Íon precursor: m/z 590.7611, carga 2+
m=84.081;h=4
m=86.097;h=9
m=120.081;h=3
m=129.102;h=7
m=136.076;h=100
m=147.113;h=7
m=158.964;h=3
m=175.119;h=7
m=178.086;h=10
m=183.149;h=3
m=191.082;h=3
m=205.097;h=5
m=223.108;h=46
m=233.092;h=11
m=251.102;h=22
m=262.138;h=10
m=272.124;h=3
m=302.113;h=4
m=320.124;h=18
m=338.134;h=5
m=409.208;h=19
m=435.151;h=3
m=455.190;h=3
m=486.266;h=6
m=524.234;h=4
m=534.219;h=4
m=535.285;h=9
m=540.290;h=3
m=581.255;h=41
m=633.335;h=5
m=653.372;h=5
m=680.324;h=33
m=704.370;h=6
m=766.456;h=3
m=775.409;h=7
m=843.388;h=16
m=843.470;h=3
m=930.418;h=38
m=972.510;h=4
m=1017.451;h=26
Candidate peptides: {"YSSYVGDFDK": "99%"}
Calculated monoisotopic mass: 1179.5084 Da
Precursor mass error: -0.7 ppm
Explained intensity: 80%
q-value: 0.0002
Organism: Candidatus Nitrosocaldus
Observed mass: 1179.508 Da
Assignments: imm(K-NH3) (84.081) | imm(F) (120.081) | y1-H2O+ (129.102) | imm(Y) (136.076) | y1+ (147.113) | a2+ (223.108) | b2-H2O+ (233.092) | b2+ (251.102) | y2+ (262.138) | int VGD (272.124) | b3-H2O+ (320.124) | b3+ (338.134) | y3+ (409.208) | int GDFD (435.151) | y4+ (524.234) | y5+ (581.255) | y6+ (680.324) | y7+ (843.388) | y8+ (930.418) | y9+ (1017.451)

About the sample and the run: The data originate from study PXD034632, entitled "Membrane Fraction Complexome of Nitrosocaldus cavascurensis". Origin (species): Candidatus Nitrosocaldus cavascurensis. Conditions of this sample: material: cell membrane fraction; medium: freshwater medium with 1 mM ammonium chloride and 1 mM pyruvate; setting: bioreactor batch culture at 68 °C, pH 7.0; extract: n-dodecyl-beta-D-maltoside solubilized membrane proteins, blue-native PAGE gel bands. Digestion was done with trypsin. Tandem mass spectra were obtained on Q Exactive HF. Fragment peaks have been charge-reduced to 1+ wherever their charge could be determined.